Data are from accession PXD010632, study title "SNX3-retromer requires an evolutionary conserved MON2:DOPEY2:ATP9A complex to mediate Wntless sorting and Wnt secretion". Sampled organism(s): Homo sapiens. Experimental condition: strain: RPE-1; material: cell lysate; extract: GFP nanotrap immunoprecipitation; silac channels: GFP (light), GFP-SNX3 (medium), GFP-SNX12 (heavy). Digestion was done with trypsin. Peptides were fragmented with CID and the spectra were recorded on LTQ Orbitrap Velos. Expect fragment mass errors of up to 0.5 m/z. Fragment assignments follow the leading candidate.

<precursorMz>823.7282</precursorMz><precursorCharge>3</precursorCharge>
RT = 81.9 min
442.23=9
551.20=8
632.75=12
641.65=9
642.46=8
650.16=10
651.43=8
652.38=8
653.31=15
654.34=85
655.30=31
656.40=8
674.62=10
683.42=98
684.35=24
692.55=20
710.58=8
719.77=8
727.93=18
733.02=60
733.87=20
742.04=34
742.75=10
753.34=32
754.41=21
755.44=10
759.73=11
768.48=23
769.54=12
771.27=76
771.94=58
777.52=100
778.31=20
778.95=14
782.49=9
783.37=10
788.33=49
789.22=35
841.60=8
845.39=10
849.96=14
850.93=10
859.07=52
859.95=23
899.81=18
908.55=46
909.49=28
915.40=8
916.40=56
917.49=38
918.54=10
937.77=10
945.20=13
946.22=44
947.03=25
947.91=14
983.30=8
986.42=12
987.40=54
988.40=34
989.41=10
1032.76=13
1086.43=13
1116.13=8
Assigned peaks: 442.23 is y4; 641.65 is b11²⁺; 654.34 is y6; 655.30 is y6 iso1; 683.42 is b12-H2O²⁺; 692.55 is b12²⁺; 742.04 is b13²⁺; 753.34 is y7; 768.48 is b14-H2O²⁺; 777.52 is b14²⁺; 859.07 is b15²⁺; 908.55 is b16²⁺; 916.40 is y8; 917.49 is y8 iso1; 937.77 is y17²⁺; 987.40 is y9; 988.40 is y9 iso1; 1086.43 is y10; 1116.13 is y20²⁺
Call: THIQDNHDGTYTVAYVPDVTGR(+10)
Posterior probability: 0.90
Error: +1.3 ppm
Matched intensity: 48%
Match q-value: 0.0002
Observed mass: 2468.163 Da
Residues the ladder does not order: T1-H2, I3-D5, N6-Y11, P17-D18, V19-R22